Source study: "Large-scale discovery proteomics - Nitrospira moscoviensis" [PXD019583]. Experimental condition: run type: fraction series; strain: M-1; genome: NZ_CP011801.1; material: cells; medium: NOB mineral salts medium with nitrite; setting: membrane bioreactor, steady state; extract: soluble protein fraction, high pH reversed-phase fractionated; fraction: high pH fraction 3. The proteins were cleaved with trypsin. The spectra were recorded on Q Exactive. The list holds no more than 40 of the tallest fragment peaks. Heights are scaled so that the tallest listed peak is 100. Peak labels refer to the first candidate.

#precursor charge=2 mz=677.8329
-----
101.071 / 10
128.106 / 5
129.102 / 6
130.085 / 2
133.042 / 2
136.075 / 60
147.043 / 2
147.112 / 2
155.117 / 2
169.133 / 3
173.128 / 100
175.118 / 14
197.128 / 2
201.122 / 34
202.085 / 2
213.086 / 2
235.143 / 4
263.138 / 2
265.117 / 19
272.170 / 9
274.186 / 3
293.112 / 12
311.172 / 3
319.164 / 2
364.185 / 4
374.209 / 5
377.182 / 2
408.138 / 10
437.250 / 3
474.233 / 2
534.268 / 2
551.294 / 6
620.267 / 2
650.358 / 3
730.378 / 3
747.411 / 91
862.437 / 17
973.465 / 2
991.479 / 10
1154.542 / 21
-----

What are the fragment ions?
175.12: y1 +R; 274.19: y2 +V; 437.25: y3 +Y; 551.29: y4 +N; 650.36: y5 +V; 747.41: y6 +P; 374.21: y6^2; 862.44: y7 +D; 991.48: y8 +E; 1154.54: y9 +Y; 201.12: b2 +TV; 364.19: b3 +Y; 534.27: y4-NH3; 730.38: y6-NH3; 973.47: y8-H2O; 173.13: a2; 169.13: int PV-CO; 197.13: int PV; 213.09: int DP; 235.14: int VY-CO; 263.14: int VY; 265.12: int YE-CO; 293.11: int YE; 311.17: int PVN; 377.18: int VNY; 408.14: int YED; 474.23: int PVNY; 136.08: imm. Y

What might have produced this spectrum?
TVYEDPVNYVR
Certainty: confident, 99%

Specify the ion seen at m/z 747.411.
m/z 747.411 is due to y6, that is, the last 6 residues (PVNYVR), charge 1+.

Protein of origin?
Lipoprotein (NITMOv2_1474, A0A0K2GAC5), residues 32 to 42.

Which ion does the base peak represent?
That peak, m/z 173.128, is a2: the first 2 residues (TV), charge 1+, minus CO.